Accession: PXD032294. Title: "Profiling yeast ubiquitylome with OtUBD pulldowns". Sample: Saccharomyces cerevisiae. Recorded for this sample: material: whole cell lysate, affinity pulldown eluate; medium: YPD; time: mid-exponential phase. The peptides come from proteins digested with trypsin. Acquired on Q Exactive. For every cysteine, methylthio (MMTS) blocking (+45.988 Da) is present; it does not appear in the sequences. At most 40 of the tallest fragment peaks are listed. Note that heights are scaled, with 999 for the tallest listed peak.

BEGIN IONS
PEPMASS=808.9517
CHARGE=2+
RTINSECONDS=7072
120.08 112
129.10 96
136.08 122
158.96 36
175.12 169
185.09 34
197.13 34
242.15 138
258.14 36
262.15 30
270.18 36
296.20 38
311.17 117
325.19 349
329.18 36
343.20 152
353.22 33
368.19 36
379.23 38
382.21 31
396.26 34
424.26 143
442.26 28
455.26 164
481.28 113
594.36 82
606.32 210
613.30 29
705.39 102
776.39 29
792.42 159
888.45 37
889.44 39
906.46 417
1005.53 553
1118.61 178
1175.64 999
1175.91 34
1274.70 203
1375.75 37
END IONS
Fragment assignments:
| m/z | ion |
|---|---|
| 175.12 | y1 |
| 262.15 | y2 |
| 606.32 | y6 |
| 705.39 | y7 |
| 792.42 | y8 |
| 906.46 | y9 |
| 1005.53 | y10 |
| 1118.61 | y11 |
| 1175.64 | y12 |
| 1274.70 | y13 |
| 1375.75 | y14 |
| 242.15 | b3 |
| 343.20 | b4 |
| 442.26 | b5 |
| 888.45 | y9-H2O |
| 889.44 | y9-NH3 |
| 325.19 | b4-H2O |
| 424.26 | b5-H2O |
| 481.28 | b6-H2O |
| 594.36 | b7-H2O |
| 258.14 | internal-TVG |
| 270.18 | internal-VGI |
Peptide: GALTVGIVNSVGSSISR
Chance of being right: 99%
Could also be: none
Elemental formula: C68H121N21O24 | Theoretical neutral mass: 1615.8893 Da | Precursor error: -0.3 ppm | Intensity explained: 80% | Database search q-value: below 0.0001 | Organism: Saccharomyces cerevisiae | Measured neutral mass: 1615.889 Da | Residues the ladder does not order: G1-L3, G12-I15